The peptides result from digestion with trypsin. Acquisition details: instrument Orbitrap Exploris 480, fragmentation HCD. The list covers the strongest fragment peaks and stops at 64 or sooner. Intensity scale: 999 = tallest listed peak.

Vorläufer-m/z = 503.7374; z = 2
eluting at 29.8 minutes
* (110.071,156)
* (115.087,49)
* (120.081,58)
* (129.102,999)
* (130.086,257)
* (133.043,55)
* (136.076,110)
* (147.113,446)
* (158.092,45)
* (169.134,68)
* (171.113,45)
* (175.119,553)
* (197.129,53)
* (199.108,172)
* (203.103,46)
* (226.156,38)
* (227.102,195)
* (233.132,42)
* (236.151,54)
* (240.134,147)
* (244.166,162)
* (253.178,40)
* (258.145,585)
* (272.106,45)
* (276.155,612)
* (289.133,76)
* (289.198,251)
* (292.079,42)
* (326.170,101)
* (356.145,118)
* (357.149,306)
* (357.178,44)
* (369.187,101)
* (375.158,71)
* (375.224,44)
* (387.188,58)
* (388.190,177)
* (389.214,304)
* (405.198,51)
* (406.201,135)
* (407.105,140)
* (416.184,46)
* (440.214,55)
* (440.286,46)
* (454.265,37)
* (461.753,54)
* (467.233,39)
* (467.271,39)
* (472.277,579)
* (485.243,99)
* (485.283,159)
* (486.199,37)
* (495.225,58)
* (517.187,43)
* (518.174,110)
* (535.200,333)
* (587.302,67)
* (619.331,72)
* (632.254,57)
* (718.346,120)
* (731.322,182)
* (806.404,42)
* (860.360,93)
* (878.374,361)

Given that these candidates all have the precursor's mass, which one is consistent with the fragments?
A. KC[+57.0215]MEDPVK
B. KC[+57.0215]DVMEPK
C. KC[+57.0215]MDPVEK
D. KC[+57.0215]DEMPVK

C, that is, KC[+57.0215]MDPVEK. Matches (b and y ions) = 6 for A, 6 for B, 12 for C and 5 for D.

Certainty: very high, 99%
Identified fragments: [(129.102, "y1-H2O"), (276.155, "y2"), (258.145, "y2-H2O"), (472.277, "y4"), (147.113, "y1"), (878.374, "y7"), (535.200, "b4"), (130.086, "y1-NH3"), (731.322, "b6"), (407.105, "internal C[+57.0215]MD"), (718.346, "y6"), (518.174, "b4-NH3"), (326.170, "internal PVE"), (860.360, "b7"), (289.133, "b2"), (169.134, "internal PV-CO"), (587.302, "y5"), (495.225, "precursor-NH3 2+"), (632.254, "b5"), (133.043, "Imm-C(cam)"), (197.129, "internal PV"), (272.106, "b2-NH3"), (375.224, "y3"), (517.187, "b4-H2O"), (292.079, "internal C[+57.0215]M"), (454.265, "y4-H2O")]